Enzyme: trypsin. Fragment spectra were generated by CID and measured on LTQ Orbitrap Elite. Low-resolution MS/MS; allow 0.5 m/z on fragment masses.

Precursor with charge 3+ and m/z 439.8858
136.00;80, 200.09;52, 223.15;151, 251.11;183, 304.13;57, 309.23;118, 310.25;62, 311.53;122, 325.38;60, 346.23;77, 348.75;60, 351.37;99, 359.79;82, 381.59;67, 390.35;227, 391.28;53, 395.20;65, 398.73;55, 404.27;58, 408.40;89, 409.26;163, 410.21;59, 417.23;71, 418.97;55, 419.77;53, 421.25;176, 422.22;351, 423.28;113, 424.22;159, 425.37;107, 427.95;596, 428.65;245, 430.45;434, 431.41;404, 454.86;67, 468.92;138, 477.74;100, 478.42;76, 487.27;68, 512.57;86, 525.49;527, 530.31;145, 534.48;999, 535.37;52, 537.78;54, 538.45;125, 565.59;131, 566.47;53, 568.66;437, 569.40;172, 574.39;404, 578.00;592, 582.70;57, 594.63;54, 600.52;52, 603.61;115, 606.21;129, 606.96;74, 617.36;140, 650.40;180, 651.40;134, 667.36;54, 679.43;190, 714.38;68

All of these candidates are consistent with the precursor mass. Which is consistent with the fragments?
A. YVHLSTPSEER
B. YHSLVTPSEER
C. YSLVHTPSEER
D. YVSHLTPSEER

C
Matches among the b and y ions: 7 for A, 9 for B, 11 for C and 8 for D.

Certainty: 99%
Ion assignments:
* 534.48 = y9^2
* 427.95 = y7^2
* 578.00 = y10^2
* 251.11 = b2
* 223.15 = a2
* 617.36 = y5
* 309.23 = y5^2
* 477.74 = y8^2
* 351.37 = b6^2
* 359.79 = y6^2
* 346.23 = b3-18
* 304.13 = y2